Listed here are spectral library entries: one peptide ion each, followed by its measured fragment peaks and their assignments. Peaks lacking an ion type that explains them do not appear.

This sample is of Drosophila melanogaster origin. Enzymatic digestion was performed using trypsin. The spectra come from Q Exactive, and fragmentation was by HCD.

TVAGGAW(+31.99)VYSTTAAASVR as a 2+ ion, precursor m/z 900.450
(101.071 15) <internal-AG-CO>
(112.087 9) <imm R-NH3>
(129.066 8) <internal-AG>
(136.076 58) <imm Y>
(143.082 12) <internal-AA>
(159.092 14) <imm W>
(173.129 50) <a2+>
(175.119 22) <y1+>
(183.112 9) <b2-H2O+>
(186.089 17) <internal-AGG>
(201.123 23) <b2+>
(257.125 23) <internal-AGGA>
(311.170 9) <b4-H2O+>
(318.143 18) <internal-W(+31.99)V>
(361.216 9) <y3+>
(368.193 11) <b5-H2O+>
(432.255 8) <y4+>
(439.231 20) <b6-H2O+>
(503.296 9) <y5+>
(574.333 8) <y6+>
(675.371 13) <y7+>
(776.415 13) <y8+>
(863.460 43) <y9+>
(1026.523 100) <y10+>
(1125.592 60) <y11+>
(1325.645 10) <y12-H2O+>
(1343.669 17) <y12+>
Probability: 90%

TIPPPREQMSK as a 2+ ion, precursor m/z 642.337
(129.102 8) <y1-H2O+>
(130.086 3) <y1-NH3+>
(147.113 7) <y1+>
(167.118 5) <internal-PP-CO>
(187.144 44) <a2+>
(195.113 10) <internal-PP>
(215.139 11) <b2+>
(365.183 1) <y3+>
(438.218 24) <y7++>
(477.740 2) <y8-H2O++>
(486.744 97) <y8++>
(493.241 2) <y4+>
(526.264 2) <y9-H2O++>
(535.270 100) <y9++>
(577.300 2) <internal-PPPRE>
(608.305 2) <internal-PPREQ>
(622.282 3) <y5+>
(705.361 3) <internal-PPPREQ>
(778.377 4) <y6+>
(857.413 1) <y7-H2O+>
(875.428 30) <y7+>
(972.480 21) <y8+>
(1069.533 13) <y9+>
Probability: 90%

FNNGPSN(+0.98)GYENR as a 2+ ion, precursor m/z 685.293
(102.055 3) <imm E>
(120.081 100) <imm F>
(136.076 6) <imm Y>
(155.081 5) <internal-GP>
(175.119 13) <y1+>
(185.092 4) <internal-PS>
(229.093 7) <internal-NN>
(234.123 5) <a2+>
(245.092 15) <b2-NH3+>
(262.118 29) <b2+>
(272.135 3) <y2-NH3+>
(286.114 4) <internal-NNG>
(289.161 19) <y2+>
(300.117 5) <internal-PSN(+0.98)>
(357.140 4) <internal-GPSN(+0.98)>
(359.134 8) <b3-NH3+>
(376.161 5) <b3+>
(418.204 9) <y3+>
(469.205 13) <y8++>
(581.266 7) <y4+>
(621.265 5) <y5-NH3+>
(638.289 63) <y5+>
(753.316 18) <y6+>
(840.347 16) <y7+>
(919.385 4) <y8-H2O+>
(937.402 40) <y8+>
(994.420 34) <y9+>
(1091.443 11) <y10-NH3+>
(1108.464 21) <y10+>
Probability: 99%